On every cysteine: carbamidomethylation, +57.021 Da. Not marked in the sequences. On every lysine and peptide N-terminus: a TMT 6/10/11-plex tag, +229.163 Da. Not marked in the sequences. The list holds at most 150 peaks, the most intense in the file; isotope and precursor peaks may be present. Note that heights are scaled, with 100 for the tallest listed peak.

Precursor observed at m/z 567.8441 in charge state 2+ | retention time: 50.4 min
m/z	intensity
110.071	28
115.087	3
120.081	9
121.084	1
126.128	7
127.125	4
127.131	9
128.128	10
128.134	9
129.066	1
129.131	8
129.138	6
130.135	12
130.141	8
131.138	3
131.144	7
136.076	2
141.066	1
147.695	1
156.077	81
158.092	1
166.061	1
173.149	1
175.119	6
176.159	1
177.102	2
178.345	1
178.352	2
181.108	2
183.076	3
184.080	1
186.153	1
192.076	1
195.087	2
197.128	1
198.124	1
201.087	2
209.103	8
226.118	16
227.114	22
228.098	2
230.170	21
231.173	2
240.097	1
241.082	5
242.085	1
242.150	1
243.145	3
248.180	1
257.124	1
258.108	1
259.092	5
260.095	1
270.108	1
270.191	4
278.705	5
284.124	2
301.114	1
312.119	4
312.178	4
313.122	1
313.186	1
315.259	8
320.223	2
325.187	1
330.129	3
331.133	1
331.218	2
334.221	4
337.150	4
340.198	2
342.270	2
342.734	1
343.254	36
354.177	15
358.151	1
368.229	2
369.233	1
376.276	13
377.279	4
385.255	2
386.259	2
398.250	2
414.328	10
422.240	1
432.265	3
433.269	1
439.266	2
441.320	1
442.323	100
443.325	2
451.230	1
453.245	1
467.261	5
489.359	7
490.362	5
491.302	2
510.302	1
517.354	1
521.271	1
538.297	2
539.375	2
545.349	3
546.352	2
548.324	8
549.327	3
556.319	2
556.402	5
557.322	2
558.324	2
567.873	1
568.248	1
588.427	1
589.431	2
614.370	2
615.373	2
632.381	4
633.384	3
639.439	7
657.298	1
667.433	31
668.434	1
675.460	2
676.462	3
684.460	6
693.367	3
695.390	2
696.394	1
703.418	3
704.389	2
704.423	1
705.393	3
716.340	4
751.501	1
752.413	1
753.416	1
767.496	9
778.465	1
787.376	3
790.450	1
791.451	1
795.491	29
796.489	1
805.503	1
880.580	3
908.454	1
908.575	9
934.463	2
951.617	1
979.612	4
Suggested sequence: LVPQQLAH (confidence 0.99)
Modified residues: only the fixed ones; Molecular formula: C49[13C]4H88N13[15N]O13; Theoretical neutral mass: 1133.6760 Da; Backbone bonds with an ion: 7 of 7; From protein: Cytochrome c oxidase subunit 5B, mitochondrial (COX5B, P10606); Stretches of unproven order: none
Fragment annotation:
* 110.071 = immonium H
* 126.128 = reporter
* 127.125 = reporter
* 127.131 = reporter
* 128.128 = reporter
* 128.134 = reporter
* 129.131 = reporter
* 129.138 = reporter
* 130.135 = reporter
* 130.141 = reporter
* 131.138 = reporter
* 131.144 = reporter
* 156.077 = y1
* 197.128 = internal-VP
* 209.103 = y2-H2O
* 226.118 = y4-NH3²⁺
* 227.114 = y2
* 230.170 = cleaved tag
* 231.173 = cleaved tag isotope
* 242.150 = internal-QL
* 257.124 = internal-QQ
* 313.186 = internal-QLA
* 315.259 = a1
* 325.187 = internal-VPQ
* 340.198 = y3
* 343.254 = b1
* 354.177 = internal-PQQ
* 414.328 = a2
* 442.323 = b2
* 443.325 = b2 isotope
* 451.230 = y4-NH3
* 453.245 = internal-VPQQ
* 467.261 = internal-PQQL
* 538.297 = internal-PQQLA
* 539.375 = b3
* 639.439 = a4
* 667.433 = b4
* 668.434 = b4 isotope
* 693.367 = y6
* 767.496 = a5
* 778.465 = b5-NH3
* 795.491 = b5
* 796.489 = b5 isotope
* 880.580 = a6
* 908.575 = b6
* 951.617 = a7
* 979.612 = b7

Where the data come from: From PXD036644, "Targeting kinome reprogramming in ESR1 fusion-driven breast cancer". Species listed for the study: Homo sapiens and Mus musculus. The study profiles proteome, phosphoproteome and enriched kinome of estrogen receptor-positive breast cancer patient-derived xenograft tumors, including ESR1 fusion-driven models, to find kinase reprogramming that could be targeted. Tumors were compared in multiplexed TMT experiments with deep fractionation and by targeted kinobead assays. Sample details: material: patient-derived xenograft tumor; clinical group: ER-positive breast cancer; fraction: 05. Peptides were produced with trypsin as the protease. Acquisition details: instrument LTQ Orbitrap, fragmentation HCD.